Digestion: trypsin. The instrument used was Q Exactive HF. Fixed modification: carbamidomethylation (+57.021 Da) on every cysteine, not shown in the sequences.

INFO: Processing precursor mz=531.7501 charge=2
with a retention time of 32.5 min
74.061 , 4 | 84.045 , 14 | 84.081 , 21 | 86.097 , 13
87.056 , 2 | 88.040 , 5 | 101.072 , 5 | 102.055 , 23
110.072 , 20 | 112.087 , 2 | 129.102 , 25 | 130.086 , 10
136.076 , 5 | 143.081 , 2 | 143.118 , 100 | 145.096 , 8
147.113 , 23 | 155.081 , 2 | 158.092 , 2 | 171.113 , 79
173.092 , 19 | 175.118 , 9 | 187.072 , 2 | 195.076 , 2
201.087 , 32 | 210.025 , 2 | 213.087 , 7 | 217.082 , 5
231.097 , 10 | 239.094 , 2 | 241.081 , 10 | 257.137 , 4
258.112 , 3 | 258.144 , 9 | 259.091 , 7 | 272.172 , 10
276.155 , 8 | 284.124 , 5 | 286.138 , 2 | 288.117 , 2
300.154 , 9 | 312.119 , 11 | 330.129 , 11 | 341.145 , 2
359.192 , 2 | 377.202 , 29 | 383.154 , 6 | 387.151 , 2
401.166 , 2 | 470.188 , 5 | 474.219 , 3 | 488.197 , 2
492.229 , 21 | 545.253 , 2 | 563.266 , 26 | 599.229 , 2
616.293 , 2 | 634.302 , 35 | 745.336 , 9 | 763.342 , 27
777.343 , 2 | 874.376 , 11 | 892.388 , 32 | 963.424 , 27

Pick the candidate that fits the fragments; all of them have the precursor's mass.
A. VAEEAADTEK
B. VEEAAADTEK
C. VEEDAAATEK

Choice A (VAEEAADTEK).

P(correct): 99%
Peak labels: {"imm(T)": 74.061, "imm(E-H2O)": 84.045, "imm(K-NH3)": 84.081, "imm(D)": 88.040, "imm(E)": 102.055, "y1-H2O": 129.102, "y1-NH3": 130.086, "internal-AA": 143.081, "a2": 143.118, "y1": 147.113, "b2": 171.113, "internal-AE-CO": 173.092, "internal-AD": 187.072, "internal-AE": 201.087, "internal-TE-H2O": 213.087, "internal-DT": 217.082, "internal-TE": 231.097, "internal-EE-H2O": 241.081, "y2-H2O": 258.144, "internal-EE": 259.091, "y2": 276.155, "internal-ADT": 288.117, "b3": 300.154, "internal-AEE-H2O": 312.119, "internal-AEE": 330.129, "y3-H2O": 359.192, "y3": 377.202, "internal-EAAD": 387.151, "internal-AEEA": 401.166, "y4-H2O": 474.219, "y4": 492.229, "y5-H2O": 545.253, "y5": 563.266, "y6-H2O": 616.293, "y6": 634.302, "y7-H2O": 745.336, "y7": 763.342, "y8-H2O": 874.376, "y8": 892.388, "y9": 963.424}